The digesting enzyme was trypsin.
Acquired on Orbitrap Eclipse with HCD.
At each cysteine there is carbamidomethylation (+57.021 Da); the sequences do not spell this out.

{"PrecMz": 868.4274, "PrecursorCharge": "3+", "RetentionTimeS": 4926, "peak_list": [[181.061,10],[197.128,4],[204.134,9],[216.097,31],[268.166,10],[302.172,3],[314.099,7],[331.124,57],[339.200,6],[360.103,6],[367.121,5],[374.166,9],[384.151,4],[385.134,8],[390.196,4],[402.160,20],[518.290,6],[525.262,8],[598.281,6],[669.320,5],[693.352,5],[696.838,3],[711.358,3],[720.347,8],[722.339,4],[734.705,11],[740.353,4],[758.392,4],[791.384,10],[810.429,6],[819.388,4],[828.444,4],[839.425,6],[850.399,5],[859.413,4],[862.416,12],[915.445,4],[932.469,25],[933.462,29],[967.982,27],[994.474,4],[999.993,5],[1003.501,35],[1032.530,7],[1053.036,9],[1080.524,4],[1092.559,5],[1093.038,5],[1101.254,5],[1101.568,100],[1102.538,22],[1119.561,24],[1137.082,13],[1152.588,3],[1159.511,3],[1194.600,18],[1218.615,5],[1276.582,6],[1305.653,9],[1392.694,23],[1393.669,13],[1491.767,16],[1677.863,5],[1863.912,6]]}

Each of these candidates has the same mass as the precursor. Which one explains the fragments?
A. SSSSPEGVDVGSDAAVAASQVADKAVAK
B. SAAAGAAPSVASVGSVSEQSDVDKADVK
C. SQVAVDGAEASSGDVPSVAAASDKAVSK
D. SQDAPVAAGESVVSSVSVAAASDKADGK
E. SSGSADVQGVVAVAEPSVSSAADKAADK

Best fit: D

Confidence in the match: 99%
Fragment matches: 204.134 [y(2)] | 390.196 [y(4)] | 518.290 [y(5)] | 720.347 [y(7)] | 791.384 [y(8)] | 862.416 [y(9)] | 933.462 [y(10)] | 1032.530 [y(11)] | 1119.561 [y(12)] | 1218.615 [y(13)] | 1305.653 [y(14)] | 1392.694 [y(15)] | 696.838 [y(15)^2] | 1491.767 [y(16)] | 1677.863 [y(18)] | 839.425 [y(18)^2] | 1863.912 [y(20)] | 932.469 [y(20)^2] | 967.982 [y(21)^2] | 1003.501 [y(22)^2] | 1053.036 [y(23)^2] | 1101.568 [y(24)^2] | 1137.082 [y(25)^2] | 758.392 [y(25)^3] | 1194.600 [y(26)^2] | 216.097 [b(2)] | 331.124 [b(3)] | 402.160 [b(4)] | 598.281 [b(6)] | 669.320 [b(7)] | 740.353 [b(8)] | 915.445 [y(10)-18] | 1102.538 [y(12)-17] | 1092.559 [y(24)-18^2] | 1093.038 [y(24)-17^2] | 314.099 [b(3)-17] | 384.151 [b(4)-18] | 385.134 [b(4)-17] | 722.339 [b(8)-18] | 374.166 [a(4)] | 197.128 [internal-PV] | 268.166 [internal-APV] | 339.200 [internal-APVA] | 525.262 [internal-PVAAGE]